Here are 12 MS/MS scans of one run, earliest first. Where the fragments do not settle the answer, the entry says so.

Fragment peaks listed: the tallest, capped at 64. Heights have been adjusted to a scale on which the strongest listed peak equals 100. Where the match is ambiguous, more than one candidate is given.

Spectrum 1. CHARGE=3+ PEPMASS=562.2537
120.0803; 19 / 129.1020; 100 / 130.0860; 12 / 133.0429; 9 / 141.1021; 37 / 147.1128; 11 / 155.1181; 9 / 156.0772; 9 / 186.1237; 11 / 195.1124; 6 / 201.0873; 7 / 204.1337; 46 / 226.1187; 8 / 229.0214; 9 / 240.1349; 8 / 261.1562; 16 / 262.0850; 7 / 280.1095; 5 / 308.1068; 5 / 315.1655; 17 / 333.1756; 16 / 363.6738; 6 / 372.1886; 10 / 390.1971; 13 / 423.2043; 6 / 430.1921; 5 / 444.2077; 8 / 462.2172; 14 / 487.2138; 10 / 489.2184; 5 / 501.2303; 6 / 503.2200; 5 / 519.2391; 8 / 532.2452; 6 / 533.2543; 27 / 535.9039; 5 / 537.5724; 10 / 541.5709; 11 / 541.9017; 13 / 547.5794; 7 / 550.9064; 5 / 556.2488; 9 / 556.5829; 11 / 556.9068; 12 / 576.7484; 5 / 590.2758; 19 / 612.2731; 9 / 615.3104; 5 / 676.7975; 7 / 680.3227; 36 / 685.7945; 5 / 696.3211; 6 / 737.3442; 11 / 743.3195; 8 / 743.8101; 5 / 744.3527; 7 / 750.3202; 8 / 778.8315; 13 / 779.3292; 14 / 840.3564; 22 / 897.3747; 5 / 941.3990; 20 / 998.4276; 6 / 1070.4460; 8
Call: (+57.02)-KADDKETC(+57.02)FAEEGK (confidence 0.35); or KAD(+57.02)DKETC(+57.02)FAEEGK (confidence 0.15); or KADD(+57.02)KETC(+57.02)FAEEGK (confidence 0.05); or KADDK(+57.02)ETC(+57.02)FAEEGK (confidence 0.05)
Fragment annotation, assuming the first:
147.11 y(1)
204.13 y(2)
333.18 y(3)
462.22 y(4)
533.25 y(5)
680.32 y(6)
840.36 y(7)
941.40 y(8)
1070.45 y(9)
750.32 y(13)++
186.12 b(1)
372.19 b(3)
487.21 b(4)
615.31 b(5)
744.35 b(6)
423.20 b(7)++
503.22 b(8)++
576.75 b(9)++
612.27 b(10)++
676.80 b(11)++
129.10 y(1)-H2O
130.09 y(1)-NH3
315.17 y(3)-H2O
444.21 y(4)-H2O
240.13 b(2)-NH3
120.08 b(2)-H2O++
363.67 b(6)-H2O++
556.25 parent-H2O+++
556.58 parent-NH3+++
201.09 int. AE
262.09 int. TC(+57.02)
280.11 int. C(+57.02)F-CO
308.11 int. C(+57.02)F
430.19 int. ADDK
133.04 Imm-C(cam)

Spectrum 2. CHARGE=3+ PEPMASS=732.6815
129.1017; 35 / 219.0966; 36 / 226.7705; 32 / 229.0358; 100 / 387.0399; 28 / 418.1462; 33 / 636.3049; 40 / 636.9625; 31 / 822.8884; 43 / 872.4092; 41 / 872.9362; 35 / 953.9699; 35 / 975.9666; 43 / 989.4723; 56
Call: KIGGSE(+57.02)RC(+57.02)PRC(+57.02)SQAVYAAE (confidence 0.20); or (+57.02)-KIGGSERC(+57.02)PRC(+57.02)SQAVYAAE (confidence 0.10)
Fragment annotation, assuming the first:
219.10 y(2)
822.89 b(14)++
872.41 b(15)++
953.97 b(16)++
989.47 b(17)++

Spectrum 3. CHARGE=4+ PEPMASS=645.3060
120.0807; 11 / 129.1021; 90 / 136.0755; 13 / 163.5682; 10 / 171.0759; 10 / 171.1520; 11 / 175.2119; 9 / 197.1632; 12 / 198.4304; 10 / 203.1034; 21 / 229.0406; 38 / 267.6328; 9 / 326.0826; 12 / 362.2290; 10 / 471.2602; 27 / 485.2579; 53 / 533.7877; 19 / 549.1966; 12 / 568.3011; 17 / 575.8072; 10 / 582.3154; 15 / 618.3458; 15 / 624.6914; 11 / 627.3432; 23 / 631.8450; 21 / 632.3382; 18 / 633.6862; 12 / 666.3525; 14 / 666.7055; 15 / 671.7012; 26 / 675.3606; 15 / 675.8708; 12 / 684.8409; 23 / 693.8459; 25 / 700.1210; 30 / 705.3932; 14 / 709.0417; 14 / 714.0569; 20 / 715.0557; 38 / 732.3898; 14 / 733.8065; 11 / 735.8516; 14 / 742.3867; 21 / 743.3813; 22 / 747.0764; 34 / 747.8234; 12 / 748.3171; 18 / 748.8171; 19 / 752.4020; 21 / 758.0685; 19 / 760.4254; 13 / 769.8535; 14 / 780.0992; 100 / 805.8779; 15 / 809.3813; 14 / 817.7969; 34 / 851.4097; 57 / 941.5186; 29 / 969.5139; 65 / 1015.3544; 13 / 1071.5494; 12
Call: KRLNDN(+0.98)GGLPPVSVDTEESHDSNP (confidence 0.80); or KRLN(+0.98)DNGGLPPVSVDTEESHDSNP (confidence 0.10)
Fragment annotation, assuming the first:
742.39 b(6)
969.51 b(9)
485.26 b(9)++
533.79 b(10)++
582.32 b(11)++
631.85 b(12)++
675.36 b(13)++
747.82 y(14)-H2O++
748.32 y(14)-NH3++
666.35 b(13)-H2O++
941.52 a(9)
748.82 y(14)-NH3++ isotope

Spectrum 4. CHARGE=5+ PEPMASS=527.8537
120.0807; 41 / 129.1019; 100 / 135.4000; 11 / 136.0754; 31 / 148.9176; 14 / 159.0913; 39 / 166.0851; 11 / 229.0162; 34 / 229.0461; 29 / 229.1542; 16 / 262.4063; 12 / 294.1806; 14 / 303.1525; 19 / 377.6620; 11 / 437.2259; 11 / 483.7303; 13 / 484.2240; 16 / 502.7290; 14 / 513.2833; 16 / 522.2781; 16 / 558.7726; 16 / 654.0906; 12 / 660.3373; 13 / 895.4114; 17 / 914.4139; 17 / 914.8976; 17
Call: KRYTC(+57.02)GEAPDYDRSQWLDVKF at M+1 (confidence 0.90)
Cleavages seen: 5 of 20
Fragment annotation:
166.09 y(1)
294.18 y(2)
895.41 b(7)
483.73 b(8)++
914.41 b(15)++
120.08 Imm-F
136.08 Imm-Y
159.09 Imm-W

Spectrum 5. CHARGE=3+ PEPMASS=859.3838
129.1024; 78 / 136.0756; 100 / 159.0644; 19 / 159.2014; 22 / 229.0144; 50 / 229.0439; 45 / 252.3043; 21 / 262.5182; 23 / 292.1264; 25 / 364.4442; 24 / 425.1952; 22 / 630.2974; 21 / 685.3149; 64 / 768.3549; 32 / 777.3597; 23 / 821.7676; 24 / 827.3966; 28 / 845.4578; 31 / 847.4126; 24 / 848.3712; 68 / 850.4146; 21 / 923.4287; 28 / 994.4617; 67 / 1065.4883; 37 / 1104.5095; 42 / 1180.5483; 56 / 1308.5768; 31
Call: KGESDPAYQQYQDAANNLREDY at M+1 (confidence 0.90)
Cleavages seen: 7 of 21
Fragment annotation:
923.43 y(7)
994.46 y(8)
1065.49 y(9)
1308.58 y(11)
685.31 b(7)
848.37 b(8)
1104.51 b(10)
292.13 int. YQ
136.08 Imm-Y

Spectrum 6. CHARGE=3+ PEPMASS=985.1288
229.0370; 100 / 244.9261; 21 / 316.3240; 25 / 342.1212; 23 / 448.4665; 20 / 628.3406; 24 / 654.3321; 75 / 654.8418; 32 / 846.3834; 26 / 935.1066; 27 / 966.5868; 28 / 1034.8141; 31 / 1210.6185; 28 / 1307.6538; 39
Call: KQDLGEEETEETQQPPLGGEEPTWPK at M+1 (confidence 0.60)
Fragment annotation:
628.34 y(5)
1210.62 y(11)
1307.65 y(12)
654.33 y(12)++

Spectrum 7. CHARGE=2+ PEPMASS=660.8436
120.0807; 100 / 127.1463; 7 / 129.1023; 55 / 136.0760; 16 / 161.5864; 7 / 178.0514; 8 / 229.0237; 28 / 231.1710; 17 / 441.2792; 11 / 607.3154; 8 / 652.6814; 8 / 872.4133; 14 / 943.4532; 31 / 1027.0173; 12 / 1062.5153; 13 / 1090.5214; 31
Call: KAGALNSN(+0.98)DAFVL (confidence 0.45); or KAGALN(+0.98)SNDAFVL (confidence 0.40)
Fragment annotation, assuming the first:
231.17 y(2)
441.28 b(5)
872.41 b(9)
943.45 b(10)
1090.52 b(11)
120.08 Imm-F

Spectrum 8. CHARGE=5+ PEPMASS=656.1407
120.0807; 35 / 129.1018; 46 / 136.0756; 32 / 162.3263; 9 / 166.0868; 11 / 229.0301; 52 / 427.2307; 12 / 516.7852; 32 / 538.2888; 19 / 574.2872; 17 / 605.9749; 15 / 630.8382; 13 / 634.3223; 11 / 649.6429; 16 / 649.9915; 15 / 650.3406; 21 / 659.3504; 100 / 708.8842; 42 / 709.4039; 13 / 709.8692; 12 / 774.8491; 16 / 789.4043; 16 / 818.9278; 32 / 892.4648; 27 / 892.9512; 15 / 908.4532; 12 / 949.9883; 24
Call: KQAPASRN(+0.98)EKAPVDFGYVGIDSILEQMRR (confidence 0.65); or KQ(+0.98)APASRNEKAPVDFGYVGIDSILEQMRR (confidence 0.20)
Fragment annotation, assuming the first:
516.79 y(8)++
630.84 y(10)++
659.35 y(11)++
708.88 y(12)++
818.93 y(14)++
892.46 y(15)++
427.23 b(12)+++
650.34 y(11)-H2O++
120.08 b(2)-H2O++
136.08 Imm-Y

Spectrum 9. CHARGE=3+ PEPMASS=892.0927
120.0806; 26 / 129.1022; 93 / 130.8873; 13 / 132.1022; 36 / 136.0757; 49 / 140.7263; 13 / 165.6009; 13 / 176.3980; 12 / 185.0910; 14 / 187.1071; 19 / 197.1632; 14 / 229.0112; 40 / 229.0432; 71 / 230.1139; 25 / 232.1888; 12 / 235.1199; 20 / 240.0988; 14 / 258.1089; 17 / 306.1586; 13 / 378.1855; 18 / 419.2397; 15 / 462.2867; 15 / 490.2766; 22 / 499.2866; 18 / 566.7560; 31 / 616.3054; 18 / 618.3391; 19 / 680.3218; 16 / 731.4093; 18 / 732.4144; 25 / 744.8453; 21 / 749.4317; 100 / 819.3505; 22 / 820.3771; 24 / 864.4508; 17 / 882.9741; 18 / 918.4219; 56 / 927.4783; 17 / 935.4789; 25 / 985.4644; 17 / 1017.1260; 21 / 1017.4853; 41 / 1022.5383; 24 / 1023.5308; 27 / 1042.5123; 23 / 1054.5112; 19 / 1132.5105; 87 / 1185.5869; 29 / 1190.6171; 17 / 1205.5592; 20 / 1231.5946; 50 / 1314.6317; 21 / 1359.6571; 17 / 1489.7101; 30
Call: KAALDC(+57.02)C(+57.02)VVDVQEYSADPHAIAGAL at M+1 (confidence 0.99)
Cleavages seen: 13 of 24
Fragment annotation:
132.10 y(1)
749.43 y(8)
864.45 y(9)
935.48 y(10)
1022.54 y(11)
1185.59 y(12)
1314.63 y(13)
499.29 b(5)
819.35 b(7)
918.42 b(8)
1017.49 b(9)
1132.51 b(10)
566.76 b(10)++
1231.59 b(11)
616.31 b(11)++
1359.66 b(12)
680.32 b(12)++
744.85 b(13)++
820.38 y(16)-NH3++
230.11 int. QE-CO
235.12 int. PH
240.10 int. QE-H2O
258.11 int. QE
306.16 int. PHA
419.24 int. PHAI
490.28 int. PHAIA
136.08 Imm-Y

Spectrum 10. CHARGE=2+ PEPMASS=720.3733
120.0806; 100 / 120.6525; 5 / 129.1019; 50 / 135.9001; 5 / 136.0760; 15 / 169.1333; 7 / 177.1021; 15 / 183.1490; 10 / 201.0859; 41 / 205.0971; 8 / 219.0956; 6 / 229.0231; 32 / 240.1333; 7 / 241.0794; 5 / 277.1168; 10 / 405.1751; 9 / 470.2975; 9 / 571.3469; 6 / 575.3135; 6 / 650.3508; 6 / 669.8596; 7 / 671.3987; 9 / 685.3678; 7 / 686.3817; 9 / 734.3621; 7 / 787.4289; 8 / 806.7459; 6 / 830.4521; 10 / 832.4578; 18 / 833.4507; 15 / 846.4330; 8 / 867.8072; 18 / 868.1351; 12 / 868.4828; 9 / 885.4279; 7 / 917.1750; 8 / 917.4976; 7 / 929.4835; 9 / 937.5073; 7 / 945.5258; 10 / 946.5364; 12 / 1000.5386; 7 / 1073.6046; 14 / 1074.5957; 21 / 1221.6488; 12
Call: KEIVTN(+0.98)FLAGFEA (confidence 0.98)
Mass error: -1.6 ppm
Cleavages seen: 7 of 12
Fragment annotation:
219.10 y(2)
470.30 b(4)
571.35 b(5)
686.38 b(6)
833.45 b(7)
946.54 b(8)
1074.60 b(10)
1221.65 b(11)
201.09 y(2)-H2O
405.18 y(4)-H2O
240.13 b(2)-H2O
929.48 b(8)-NH3
1000.54 b(9)-NH3
177.10 int. GF-CO
205.10 int. GF
120.08 Imm-F

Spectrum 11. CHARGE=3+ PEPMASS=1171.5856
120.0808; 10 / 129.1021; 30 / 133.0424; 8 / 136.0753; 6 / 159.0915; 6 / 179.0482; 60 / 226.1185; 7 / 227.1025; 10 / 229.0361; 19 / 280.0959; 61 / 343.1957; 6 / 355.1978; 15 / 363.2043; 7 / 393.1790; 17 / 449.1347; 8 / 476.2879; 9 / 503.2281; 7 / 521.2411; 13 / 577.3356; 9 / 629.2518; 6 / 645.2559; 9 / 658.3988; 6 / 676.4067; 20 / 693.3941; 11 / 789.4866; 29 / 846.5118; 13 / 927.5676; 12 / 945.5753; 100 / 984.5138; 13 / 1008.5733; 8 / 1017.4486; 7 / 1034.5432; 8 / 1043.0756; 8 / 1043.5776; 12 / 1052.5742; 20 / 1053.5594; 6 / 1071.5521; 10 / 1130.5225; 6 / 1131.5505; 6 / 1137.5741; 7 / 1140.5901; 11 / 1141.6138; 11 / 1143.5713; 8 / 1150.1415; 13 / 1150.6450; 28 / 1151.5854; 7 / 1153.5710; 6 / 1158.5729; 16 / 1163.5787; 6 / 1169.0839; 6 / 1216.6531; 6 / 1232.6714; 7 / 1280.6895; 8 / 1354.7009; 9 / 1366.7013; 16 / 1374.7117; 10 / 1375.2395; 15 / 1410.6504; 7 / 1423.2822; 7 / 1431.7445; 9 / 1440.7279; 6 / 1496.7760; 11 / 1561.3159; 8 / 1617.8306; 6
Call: KAYLTVLGVPEKPQ(+0.98)ISGFSSPVMEGDLM(+15.99)QLTC(+57.02) (confidence 0.65); or KAYLTVLGVPEKPQ(+0.98)ISGFSSPVM(+15.99)EGDLMQLTC(+57.02) (confidence 0.05); or KAYLTVLGVPEKPQISGFSSPVMEGDLM(+15.99)QLTC(+57.02) at M+1 (confidence 0.05)
Fragment annotation, assuming the first:
179.05 y(1)
280.10 y(2)
393.18 y(3)
521.24 y(4)
363.20 b(3)
476.29 b(4)
577.34 b(5)
676.41 b(6)
789.49 b(7)
846.51 b(8)
945.58 b(9)
1052.57 b(20)++
1150.65 b(22)++
1280.69 b(24)++
1366.70 b(26)++
1496.78 b(28)++
503.23 y(4)-H2O
1410.65 y(26)-NH3++
658.40 b(6)-H2O
927.57 b(9)-H2O
1043.58 b(20)-H2O++
1141.61 b(22)-H2O++
227.10 int. PE
355.20 int. PEK
120.08 Imm-F
133.04 Imm-C(cam)
136.08 Imm-Y

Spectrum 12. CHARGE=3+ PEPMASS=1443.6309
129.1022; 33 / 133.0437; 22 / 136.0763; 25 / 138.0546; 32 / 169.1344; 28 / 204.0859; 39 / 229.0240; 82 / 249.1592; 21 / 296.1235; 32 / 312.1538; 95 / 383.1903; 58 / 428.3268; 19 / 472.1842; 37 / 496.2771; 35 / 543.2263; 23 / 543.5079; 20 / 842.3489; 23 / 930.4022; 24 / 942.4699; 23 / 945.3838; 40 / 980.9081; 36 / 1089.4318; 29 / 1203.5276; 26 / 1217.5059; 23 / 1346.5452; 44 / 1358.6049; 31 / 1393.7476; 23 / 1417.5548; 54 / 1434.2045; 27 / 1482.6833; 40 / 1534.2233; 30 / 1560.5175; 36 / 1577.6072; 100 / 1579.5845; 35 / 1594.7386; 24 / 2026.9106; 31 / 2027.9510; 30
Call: KC(+57.02)IYC(+57.02)GFC(+57.02)QEAC(+57.02)PVDAIVEGPNFEFSTETHEELLYN at M+2 (confidence 0.90)
Cleavages seen: 9 of 35
Fragment annotation:
296.12 y(2)
1482.68 y(12)
2026.91 y(17)
1089.43 b(8)
1217.51 b(9)
1346.55 b(10)
1417.55 b(11)
1577.61 b(12)
1358.60 b(23)++
496.28 int. PVDAI
133.04 Imm-C(cam)
136.08 Imm-Y

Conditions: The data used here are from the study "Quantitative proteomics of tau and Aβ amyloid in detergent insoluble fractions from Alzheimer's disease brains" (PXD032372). Taxonomy: Homo sapiens. The sample: material: frontal cortex; clinical group: Alzheimer's disease. The proteins were cleaved with Lys-N. The mass spectrometer used was Orbitrap Eclipse, with HCD as the fragmentation method.